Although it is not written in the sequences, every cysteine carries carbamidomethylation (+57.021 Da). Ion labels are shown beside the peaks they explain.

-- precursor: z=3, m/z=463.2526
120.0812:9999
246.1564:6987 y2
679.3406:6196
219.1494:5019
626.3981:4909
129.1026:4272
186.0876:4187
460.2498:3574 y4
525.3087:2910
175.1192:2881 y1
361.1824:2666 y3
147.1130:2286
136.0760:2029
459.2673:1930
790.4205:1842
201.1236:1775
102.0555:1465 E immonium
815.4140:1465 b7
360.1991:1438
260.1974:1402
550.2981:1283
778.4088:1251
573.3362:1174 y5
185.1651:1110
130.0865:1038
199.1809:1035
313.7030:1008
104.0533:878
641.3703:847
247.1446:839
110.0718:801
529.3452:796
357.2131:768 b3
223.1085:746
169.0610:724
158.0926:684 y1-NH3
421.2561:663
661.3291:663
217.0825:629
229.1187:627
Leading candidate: IKDLTDEIVN[Deamidated]AR
Confidence: confident, 98%
Not ruled out: none
Molecular formula: C59H102N16O22 | Calculated monoisotopic mass: 1386.7355 Da | Share of listed intensity explained: 25% | Bonds covered: 6 of 11 | Protein match: Major antigen-like (LOC116302485, A0A6P8ILG1) | Residues the ladder does not order: I1-D3, L4-E7

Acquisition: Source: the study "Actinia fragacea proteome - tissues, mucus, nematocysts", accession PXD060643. The sample was taken from Actinia fragacea. Digested with trypsin. Acquisition: HCD on Q Exactive HF.